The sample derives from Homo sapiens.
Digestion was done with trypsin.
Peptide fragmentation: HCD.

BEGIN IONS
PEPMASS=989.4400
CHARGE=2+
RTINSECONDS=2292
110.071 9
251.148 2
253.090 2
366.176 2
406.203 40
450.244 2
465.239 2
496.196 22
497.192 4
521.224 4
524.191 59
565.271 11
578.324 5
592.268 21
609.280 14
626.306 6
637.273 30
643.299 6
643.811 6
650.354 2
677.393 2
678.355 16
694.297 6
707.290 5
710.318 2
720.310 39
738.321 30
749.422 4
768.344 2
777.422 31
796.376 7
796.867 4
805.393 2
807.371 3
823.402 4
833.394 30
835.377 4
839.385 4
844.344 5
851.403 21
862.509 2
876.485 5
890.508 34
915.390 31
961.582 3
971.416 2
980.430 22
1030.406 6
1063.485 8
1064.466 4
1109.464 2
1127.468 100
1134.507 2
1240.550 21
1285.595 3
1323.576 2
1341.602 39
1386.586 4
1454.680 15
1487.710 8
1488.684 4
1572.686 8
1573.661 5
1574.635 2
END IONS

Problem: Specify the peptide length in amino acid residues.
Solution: 19 residues.

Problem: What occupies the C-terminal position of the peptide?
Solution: It is arginine (R).

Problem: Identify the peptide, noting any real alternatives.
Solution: [-17.0265]-QSGMHLTLPDAHDADSGSR [0.99]

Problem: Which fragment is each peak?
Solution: 110.071 [H immonium]; 251.148 [int HL]; 253.090 [int HD]; 406.203 [y4+]; 496.196 [a5+]; 521.224 [y5+]; 524.191 [b5+]; 592.268 [y6+]; 609.280 [a6+]; 637.273 [b6+]; 707.290 [y7+]; 720.310 [b7-H2O+]; 738.321 [b7+]; 796.376 [y15++]; 833.394 [b8-H2O+]; 844.344 [y8+]; 851.403 [b8+]; 915.390 [y9+]; 980.430 [prec-H2O++]; 1030.406 [y10+]; 1063.485 [b10+]; 1109.464 [y11-H2O+]; 1127.468 [y11+]; 1134.507 [b11+]; 1240.550 [y12+]; 1323.576 [y13-H2O+]; 1341.602 [y13+]; 1386.586 [b13+]; 1454.680 [y14+]; 1572.686 [b15+]

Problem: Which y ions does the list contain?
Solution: y4, y5, y6, y7, y8, y9, y10, y11, y12, y13, y14 and y15.

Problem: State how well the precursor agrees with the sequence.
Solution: m/z calculated: 989.4396. Resulting error: +0.4 ppm.

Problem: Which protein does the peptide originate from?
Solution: Tetratricopeptide repeat protein 7A (TTC7A, Q9ULT0), residues 657 to 675.